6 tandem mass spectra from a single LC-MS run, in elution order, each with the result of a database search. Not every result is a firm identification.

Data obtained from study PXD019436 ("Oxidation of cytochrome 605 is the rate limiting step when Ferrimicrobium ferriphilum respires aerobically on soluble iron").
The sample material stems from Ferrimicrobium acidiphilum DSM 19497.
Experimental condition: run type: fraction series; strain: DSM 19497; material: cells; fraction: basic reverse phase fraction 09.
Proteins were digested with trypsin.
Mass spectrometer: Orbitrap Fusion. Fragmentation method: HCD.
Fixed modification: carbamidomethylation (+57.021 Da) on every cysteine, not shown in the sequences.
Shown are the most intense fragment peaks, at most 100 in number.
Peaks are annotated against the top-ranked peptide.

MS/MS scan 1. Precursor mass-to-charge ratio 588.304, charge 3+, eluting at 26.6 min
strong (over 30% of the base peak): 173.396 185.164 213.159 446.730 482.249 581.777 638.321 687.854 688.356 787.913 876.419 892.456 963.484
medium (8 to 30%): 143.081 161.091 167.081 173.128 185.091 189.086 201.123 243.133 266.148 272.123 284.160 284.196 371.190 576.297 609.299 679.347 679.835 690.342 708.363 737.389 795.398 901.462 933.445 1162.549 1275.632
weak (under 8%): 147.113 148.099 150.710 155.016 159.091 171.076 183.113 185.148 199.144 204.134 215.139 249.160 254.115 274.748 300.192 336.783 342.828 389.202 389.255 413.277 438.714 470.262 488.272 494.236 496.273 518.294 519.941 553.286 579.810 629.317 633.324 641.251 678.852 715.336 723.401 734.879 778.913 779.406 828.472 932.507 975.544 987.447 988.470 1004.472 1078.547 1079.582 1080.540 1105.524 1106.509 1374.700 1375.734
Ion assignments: 147.113 (y(1) +K) | 204.134 (y(2) +G) | 389.255 (y(4) +GK) | 518.294 (y(5) +E) | 633.324 (y(6) +D) | 690.342 (y(7) +G) | 876.419 (y(8) +W) | 438.714 (y(8)++) | 1004.472 (y(9) +Q) | 1105.524 (y(10) +T) | 1162.549 (y(11) +G) | 581.777 (y(11)++) | 1275.632 (y(12) +L) | 638.321 (y(12)++) | 1374.700 (y(13) +V) | 687.854 (y(13)++) | 737.389 (y(14)++ +V) | 787.913 (y(15)++ +T) | 189.086 (b(2) +ST) | 389.202 (b(4) +TV) | 488.272 (b(5) +V) | 987.447 (y(9)-NH3) | 629.317 (y(12)-H2O++) | 678.852 (y(13)-H2O++) | 679.347 (y(13)-NH3++) | 778.913 (y(15)-H2O++) | 779.406 (y(15)-NH3++) | 171.076 (b(2)-H2O) | 272.123 (b(3)-H2O) | 371.190 (b(4)-H2O) | 470.262 (b(5)-H2O) | 161.091 (a(2)) | 300.192 (internal TVV) | 413.277 (internal TVVL) | 159.091 (imm W) | 688.356 (y(13)++ isotope)
Leading candidate: STTVVLGTQWGDEGKGK
Confidence: 0.99
Order not fixed by the main ion series: S1-T2, G14-K15

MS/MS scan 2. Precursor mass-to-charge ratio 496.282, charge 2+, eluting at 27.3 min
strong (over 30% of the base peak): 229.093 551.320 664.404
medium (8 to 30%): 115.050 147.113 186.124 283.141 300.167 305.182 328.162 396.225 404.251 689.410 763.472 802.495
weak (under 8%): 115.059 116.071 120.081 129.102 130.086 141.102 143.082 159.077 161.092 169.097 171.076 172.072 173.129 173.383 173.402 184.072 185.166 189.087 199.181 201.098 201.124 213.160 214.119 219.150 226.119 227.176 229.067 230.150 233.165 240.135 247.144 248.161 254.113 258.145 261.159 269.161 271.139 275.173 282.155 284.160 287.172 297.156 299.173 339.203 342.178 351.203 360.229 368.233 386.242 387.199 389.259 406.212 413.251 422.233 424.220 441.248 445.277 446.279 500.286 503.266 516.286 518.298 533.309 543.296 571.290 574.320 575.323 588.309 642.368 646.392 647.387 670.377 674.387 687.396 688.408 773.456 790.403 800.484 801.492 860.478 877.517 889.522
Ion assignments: 147.113 (y(1) +K) | 248.161 (y(2) +T) | 305.182 (y(3) +G) | 404.251 (y(4) +V) | 551.320 (y(5) +F) | 664.404 (y(6) +L) | 763.472 (y(7) +V) | 877.517 (y(8) +N) | 115.050 (b(2) +GG) | 229.093 (b(3) +N) | 328.162 (b(4) +V) | 441.248 (b(5) +L) | 588.309 (b(6) +F) | 129.102 (y(1)-H2O) | 130.086 (y(1)-NH3) | 230.150 (y(2)-H2O) | 287.172 (y(3)-H2O) | 386.242 (y(4)-H2O) | 533.309 (y(5)-H2O) | 646.392 (y(6)-H2O) | 424.220 (b(5)-NH3) | 571.290 (b(6)-NH3) | 201.098 (a(3)) | 300.167 (a(4)) | 413.251 (a(5)) | 159.077 (internal GT) | 172.072 (internal GN) | 185.166 (internal VL-CO) | 186.124 (internal NV-CO) | 213.160 (internal VL) | 214.119 (internal NV) | 219.150 (internal FV-CO) | 233.165 (internal LF-CO) | 240.135 (internal VGT-H2O) | 247.144 (internal FV) | 258.145 (internal VGT) | 261.159 (internal LF) | 271.139 (internal GNV) | 360.229 (internal VLF) | 120.081 (imm F)
Leading candidate: GGNVLFVGTK
Confidence: 0.99
Order not fixed by the main ion series: none

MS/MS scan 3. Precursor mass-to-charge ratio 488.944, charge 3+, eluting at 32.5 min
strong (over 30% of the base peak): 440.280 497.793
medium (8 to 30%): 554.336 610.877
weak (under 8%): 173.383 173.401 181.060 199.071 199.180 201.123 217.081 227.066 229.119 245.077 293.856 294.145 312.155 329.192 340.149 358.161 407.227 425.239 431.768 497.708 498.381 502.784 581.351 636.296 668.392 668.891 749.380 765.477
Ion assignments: 329.192 (y(3) +PGR) | 440.280 (y(8)++) | 497.793 (y(9)++ +D) | 554.336 (y(10)++ +I) | 610.877 (y(11)++ +L) | 668.392 (y(12)++ +D) | 245.077 (b(2) +ED) | 358.161 (b(3) +L) | 581.351 (y(5)-NH3) | 765.477 (y(7)-NH3) | 431.768 (y(8)-NH3++) | 227.066 (b(2)-H2O) | 340.149 (b(3)-H2O) | 217.081 (a(2)) | 201.123 (internal DL-CO) | 229.119 (internal DL) | 668.891 (y(12)++ isotope)
Leading candidate: EDLIDPAILRPGR
Confidence: 0.99
Order not fixed by the main ion series: P6-R10, P11-R13

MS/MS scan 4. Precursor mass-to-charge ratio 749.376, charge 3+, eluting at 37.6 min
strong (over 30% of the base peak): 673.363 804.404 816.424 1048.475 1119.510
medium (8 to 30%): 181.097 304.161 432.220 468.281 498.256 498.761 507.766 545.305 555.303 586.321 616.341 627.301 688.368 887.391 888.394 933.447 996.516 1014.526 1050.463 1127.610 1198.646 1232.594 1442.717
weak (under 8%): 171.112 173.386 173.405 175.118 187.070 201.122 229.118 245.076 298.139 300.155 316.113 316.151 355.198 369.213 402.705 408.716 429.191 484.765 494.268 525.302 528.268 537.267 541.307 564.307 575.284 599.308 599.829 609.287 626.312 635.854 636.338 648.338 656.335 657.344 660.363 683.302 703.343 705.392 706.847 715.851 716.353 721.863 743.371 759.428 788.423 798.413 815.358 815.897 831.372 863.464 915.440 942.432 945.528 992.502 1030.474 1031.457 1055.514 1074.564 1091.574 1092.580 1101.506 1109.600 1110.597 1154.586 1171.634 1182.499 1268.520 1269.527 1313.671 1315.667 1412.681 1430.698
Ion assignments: 175.118 (y(1) +R) | 304.161 (y(2) +E) | 432.220 (y(3) +Q) | 545.305 (y(4) +L) | 616.341 (y(5) +A) | 673.363 (y(6) +G) | 804.404 (y(7) +M) | 402.705 (y(7)++) | 933.447 (y(8) +E) | 1048.475 (y(9) +D) | 1119.510 (y(10) +A) | 1232.594 (y(11) +L) | 1430.698 (y(13) +PT) | 715.851 (y(13)++) | 369.213 (b(4)) | 468.281 (b(5) +V) | 525.302 (b(6) +G) | 688.368 (b(7) +Y) | 816.424 (b(8) +Q) | 1014.526 (b(10) +PT) | 1127.610 (b(11) +L) | 1198.646 (b(12) +A) | 1313.671 (b(13) +D) | 1442.717 (b(14) +E) | 656.335 (y(6)-NH3) | 915.440 (y(8)-H2O) | 1101.506 (y(10)-H2O) | 1412.681 (y(13)-H2O) | 706.847 (y(13)-H2O++) | 798.413 (b(8)-H2O) | 996.516 (b(10)-H2O) | 1109.600 (b(11)-H2O) | 743.371 (p-H2O+++) | 171.112 (internal AV) | 187.070 (internal AD) | 245.076 (internal DE) | 300.155 (internal LAD) | 316.113 (internal ADE) | 355.198 (internal PSAV) | 498.256 (internal PTLAD) | 575.284 (internal PSAVGY) | 627.301 (internal PTLADE) | 716.353 (y(13)++ isotope) | 1110.597 (b(11)-H2O isotope)
Leading candidate: LPSAVGYQPTLADEMGALQER
Confidence: 0.90
Alternative assignments: PLSAVGYQPTLADEMGALQER 0.05
The order of two neighbouring residues is in doubt.
Order not fixed by the main ion series: L1-A4, P9-T10
Likely also present: DLSMYGFEDYTR, 2+, precursor 748.82. Ions: 229.118 (b(2)) | 316.151 (b(3)) | 683.302 (y(5)) | 887.391 (y(7)) | 1268.520 (y(10))

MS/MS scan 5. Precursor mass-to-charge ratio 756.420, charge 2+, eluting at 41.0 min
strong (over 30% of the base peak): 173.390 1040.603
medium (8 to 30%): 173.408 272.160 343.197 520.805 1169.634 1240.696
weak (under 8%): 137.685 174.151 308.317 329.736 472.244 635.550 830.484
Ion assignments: 1040.603 (y(8)) | 520.805 (y(8)++) | 472.244 (b(5))
Leading candidate: LTAADLYRAKAYR
Confidence: 0.60

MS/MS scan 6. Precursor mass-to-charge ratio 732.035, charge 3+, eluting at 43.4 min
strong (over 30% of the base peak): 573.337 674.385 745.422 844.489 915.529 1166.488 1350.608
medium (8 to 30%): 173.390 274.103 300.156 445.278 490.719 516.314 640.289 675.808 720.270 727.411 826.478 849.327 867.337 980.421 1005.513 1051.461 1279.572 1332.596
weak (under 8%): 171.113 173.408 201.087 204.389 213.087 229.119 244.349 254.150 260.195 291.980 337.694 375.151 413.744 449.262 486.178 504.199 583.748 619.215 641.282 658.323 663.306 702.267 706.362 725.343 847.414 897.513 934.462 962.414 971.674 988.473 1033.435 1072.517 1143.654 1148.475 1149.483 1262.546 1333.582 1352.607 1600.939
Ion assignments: 260.195 (y(2) +IK) | 445.278 (y(4) +GQ) | 516.314 (y(5) +A) | 573.337 (y(6) +G) | 674.385 (y(7) +T) | 337.694 (y(7)++) | 745.422 (y(8) +A) | 844.489 (y(9) +V) | 915.529 (y(10) +A) | 274.103 (b(3) +SGE) | 375.151 (b(4) +T) | 504.199 (b(5) +E) | 720.270 (b(7) +DT) | 867.337 (b(8) +F) | 980.421 (b(9) +I) | 1051.461 (b(10) +A) | 1166.488 (b(11) +D) | 1279.572 (b(12) +L) | 1350.608 (b(13) +A) | 727.411 (y(8)-H2O) | 826.478 (y(9)-H2O) | 413.744 (y(9)-H2O++) | 897.513 (y(10)-H2O) | 449.262 (y(10)-H2O++) | 849.327 (b(8)-H2O) | 962.414 (b(9)-H2O) | 1148.475 (b(11)-H2O) | 1332.596 (b(13)-H2O) | 171.113 (internal AV) | 229.119 (internal DL) | 300.156 (internal IAD) | 1149.483 (b(11)-H2O isotope)
Leading candidate: SGETEDTFIADLAVATGAGQIK
Confidence: 0.99
Order not fixed by the main ion series: S1-E3, D6-T7, G19-Q20, I21-K22